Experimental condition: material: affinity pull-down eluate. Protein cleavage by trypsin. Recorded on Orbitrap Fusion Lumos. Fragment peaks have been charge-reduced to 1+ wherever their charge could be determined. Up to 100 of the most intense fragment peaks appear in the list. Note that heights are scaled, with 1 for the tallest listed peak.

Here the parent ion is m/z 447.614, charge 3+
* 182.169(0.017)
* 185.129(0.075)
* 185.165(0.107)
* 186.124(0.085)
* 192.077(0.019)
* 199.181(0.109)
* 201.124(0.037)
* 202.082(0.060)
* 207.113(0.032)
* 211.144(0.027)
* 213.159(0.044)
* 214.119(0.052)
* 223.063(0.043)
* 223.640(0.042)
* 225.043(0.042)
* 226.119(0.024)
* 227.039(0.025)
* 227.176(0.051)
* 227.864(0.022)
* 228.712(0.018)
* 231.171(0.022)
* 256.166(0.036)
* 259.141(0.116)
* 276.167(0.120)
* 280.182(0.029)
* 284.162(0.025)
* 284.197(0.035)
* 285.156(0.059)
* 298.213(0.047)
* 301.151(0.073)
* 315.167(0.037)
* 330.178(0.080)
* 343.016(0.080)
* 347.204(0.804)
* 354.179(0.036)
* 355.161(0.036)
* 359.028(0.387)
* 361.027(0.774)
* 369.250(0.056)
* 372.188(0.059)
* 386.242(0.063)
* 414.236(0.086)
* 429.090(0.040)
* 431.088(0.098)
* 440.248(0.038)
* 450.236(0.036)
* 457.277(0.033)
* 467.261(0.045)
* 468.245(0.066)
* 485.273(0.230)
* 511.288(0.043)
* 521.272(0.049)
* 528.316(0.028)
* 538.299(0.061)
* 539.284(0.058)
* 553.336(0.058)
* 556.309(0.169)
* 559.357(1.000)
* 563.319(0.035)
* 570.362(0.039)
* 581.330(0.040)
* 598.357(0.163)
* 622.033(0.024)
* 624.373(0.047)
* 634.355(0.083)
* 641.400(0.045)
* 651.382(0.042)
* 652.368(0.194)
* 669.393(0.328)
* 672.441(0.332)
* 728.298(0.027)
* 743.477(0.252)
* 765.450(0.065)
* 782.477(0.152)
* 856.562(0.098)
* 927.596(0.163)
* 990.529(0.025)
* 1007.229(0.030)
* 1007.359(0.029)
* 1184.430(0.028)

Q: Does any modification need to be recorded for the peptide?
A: No reportable modification.

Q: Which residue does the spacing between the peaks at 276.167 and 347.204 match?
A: The gap is 71.037, which matches alanine (A), residue mass 71.037.

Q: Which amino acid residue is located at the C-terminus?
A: Arginine, symbol R.

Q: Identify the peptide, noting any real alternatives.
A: LSNVALALIVATR, 0.99

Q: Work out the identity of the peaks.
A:
m/z 276.167: y_2+
m/z 347.204: y_3+
m/z 223.640: y_4++
m/z 559.357: y_5+
m/z 280.182: y_5++
m/z 672.441: y_6+
m/z 743.477: y_7+
m/z 856.562: y_8+
m/z 927.596: y_9+
m/z 201.124: b_2+
m/z 315.167: b_3+
m/z 414.236: b_4+
m/z 485.273: b_5+
m/z 598.357: b_6+
m/z 669.393: b_7+
m/z 782.477: b_8+
m/z 259.141: y_2-NH3+
m/z 330.178: y_3-NH3+
m/z 467.261: b_5-H2O+
m/z 468.245: b_5-NH3+
m/z 581.330: b_6-NH3+
m/z 651.382: b_7-H2O+
m/z 652.368: b_7-NH3+
m/z 765.450: b_8-NH3+
m/z 386.242: a_4+
m/z 457.277: a_5+
m/z 570.362: a_6+
m/z 641.400: a_7+
m/z 185.129: internal AL
m/z 185.165: internal IV-CO
m/z 186.124: internal NV-CO
m/z 199.181: internal LI-CO
m/z 202.082: internal SN
m/z 213.159: internal IV
m/z 214.119: internal NV
m/z 227.176: internal LI
m/z 256.166: internal ALA
m/z 284.197: internal VAL
m/z 285.156: internal NVA
m/z 298.213: internal LAL
m/z 301.151: internal SNV
m/z 369.250: internal ALAL
m/z 372.188: internal SNVA

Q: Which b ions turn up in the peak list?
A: b2, b3, b4, b5, b6, b7 and b8.